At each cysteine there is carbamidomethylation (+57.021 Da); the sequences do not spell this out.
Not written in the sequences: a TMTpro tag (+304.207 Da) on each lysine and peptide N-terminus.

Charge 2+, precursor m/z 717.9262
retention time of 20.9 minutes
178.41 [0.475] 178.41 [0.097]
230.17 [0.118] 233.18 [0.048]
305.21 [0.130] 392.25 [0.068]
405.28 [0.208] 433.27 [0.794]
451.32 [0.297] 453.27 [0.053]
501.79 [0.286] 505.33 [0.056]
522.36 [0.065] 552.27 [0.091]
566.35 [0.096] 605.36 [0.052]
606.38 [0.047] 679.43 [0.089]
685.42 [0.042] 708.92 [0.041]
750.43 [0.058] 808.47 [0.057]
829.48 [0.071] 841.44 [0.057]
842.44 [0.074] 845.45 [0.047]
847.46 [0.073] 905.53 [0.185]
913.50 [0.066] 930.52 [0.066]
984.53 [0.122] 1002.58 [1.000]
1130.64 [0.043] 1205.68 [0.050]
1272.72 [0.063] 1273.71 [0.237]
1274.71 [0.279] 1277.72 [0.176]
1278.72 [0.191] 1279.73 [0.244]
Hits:
* SLTGSYAK, 0.99
PTMs: only the fixed ones; Elemental formula: C52[13C]14H109N11[15N]4O19; Theoretical neutral mass: 1433.8375 Da; Matched intensity: 18%; Backbone bonds with an ion: 6 of 7; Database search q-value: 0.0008; Source protein: Centriolar coiled-coil protein of 110 kDa (CCP110, O43303); Species: Homo sapiens; Observed mass: 1433.838 Da
Labelled peaks: whole tag = 305.21; b1 = 392.25; y1 = 451.32; b2 = 505.33; y2 = 522.36; b3 = 606.38; y3 = 685.42; precursor-H2O 2+ = 708.92; b5 = 750.43; y5 = 829.48; b6 = 913.50; y6 = 930.52; b7 = 984.53

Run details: This sample is of Homo sapiens origin. Cleaved with trypsin. Instrument = Orbitrap Fusion Lumos; fragmentation = HCD.